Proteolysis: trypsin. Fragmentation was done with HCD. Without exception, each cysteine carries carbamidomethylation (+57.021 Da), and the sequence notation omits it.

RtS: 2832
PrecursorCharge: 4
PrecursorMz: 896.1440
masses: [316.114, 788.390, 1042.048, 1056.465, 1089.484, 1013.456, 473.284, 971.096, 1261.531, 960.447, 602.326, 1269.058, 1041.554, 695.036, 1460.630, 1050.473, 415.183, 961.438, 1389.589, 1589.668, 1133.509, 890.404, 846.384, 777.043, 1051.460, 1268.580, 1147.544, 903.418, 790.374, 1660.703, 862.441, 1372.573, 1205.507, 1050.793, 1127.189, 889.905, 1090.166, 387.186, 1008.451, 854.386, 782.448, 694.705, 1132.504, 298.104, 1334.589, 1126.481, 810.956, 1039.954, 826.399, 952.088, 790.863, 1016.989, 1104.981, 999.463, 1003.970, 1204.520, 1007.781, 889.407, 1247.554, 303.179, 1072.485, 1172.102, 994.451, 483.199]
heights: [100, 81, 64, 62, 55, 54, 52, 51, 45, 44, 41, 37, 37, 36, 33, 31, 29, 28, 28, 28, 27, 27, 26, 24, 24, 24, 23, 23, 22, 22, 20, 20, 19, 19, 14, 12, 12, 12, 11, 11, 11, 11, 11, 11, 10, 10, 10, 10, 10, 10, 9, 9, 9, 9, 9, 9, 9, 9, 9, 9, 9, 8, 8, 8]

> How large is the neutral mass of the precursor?
3580.547 Da [(m/z − 1.00728) × 4].

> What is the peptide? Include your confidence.
GEEVEGAGWMPGREPTTHAEAQGDEGDGEEGLQR
Posterior probability: 99%
Also possible: -

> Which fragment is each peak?
b3-H2O	298.104
y2	303.179
b3	316.114
a4	387.186
b4	415.183
y4	473.284
y5	602.326
y7	788.390
y8	903.418
y9	960.447
b18(2+)	961.438
y28(3+)	994.451
y29(3+)	1013.456
y20-H2O(2+)	1039.954
y30(3+)	1056.465
y10	1089.484
y21-NH3(2+)	1104.981
y32(3+)	1132.504
y11	1204.520
y12	1261.531
y24(2+)	1268.580
y13-NH3	1372.573
y13	1389.589
y14	1460.630
y15	1589.668
y16	1660.703

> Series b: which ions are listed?
b3, b4 and b18.